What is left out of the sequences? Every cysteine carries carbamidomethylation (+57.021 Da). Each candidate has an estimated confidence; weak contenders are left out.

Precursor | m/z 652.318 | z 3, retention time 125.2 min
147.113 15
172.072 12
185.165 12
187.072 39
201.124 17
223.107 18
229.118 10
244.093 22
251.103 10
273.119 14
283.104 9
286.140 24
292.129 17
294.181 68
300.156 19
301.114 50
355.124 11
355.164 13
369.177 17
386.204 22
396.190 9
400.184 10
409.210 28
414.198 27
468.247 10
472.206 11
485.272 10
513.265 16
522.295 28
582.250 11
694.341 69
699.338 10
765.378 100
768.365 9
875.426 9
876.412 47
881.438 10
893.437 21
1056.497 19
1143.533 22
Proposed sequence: GGGEIVADLSYQAGDIDFK (99%)
Backbone bonds with an ion: 14 of 18
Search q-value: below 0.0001
Observed mass: 1953.932 Da
Order taken from the database: A7-D8, G14-D15
Peak identities:
147.113: y1
294.181: y2
409.210: y3
522.295: y4
694.341: y6
765.378: y7
893.437: y8
1056.497: y9
1143.533: y10
172.072: b3
301.114: b4
414.198: b5
513.265: b6
699.338: b8
875.426: y8-H2O
876.412: y8-NH3
283.104: b4-H2O
396.190: b5-H2O
881.438: b10-H2O
273.119: a4
386.204: a5
485.272: a6
187.072: int(GE)
201.124: int(LS)
223.107: int(SY-CO)
229.118: int(DL)
244.093: int(GGE)
251.103: int(SY)
286.140: int(VAD)
292.129: int(YQ)
300.156: int(GEI)

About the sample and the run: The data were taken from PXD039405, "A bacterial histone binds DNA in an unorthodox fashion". Experimental condition: organism: Bdellovibrio bacteriovorus; material: cells; extract: whole cell extract; method: Q Exactive, HCD, 120 min gradient. Protein digestion was performed with trypsin. Peptide fragmentation: HCD.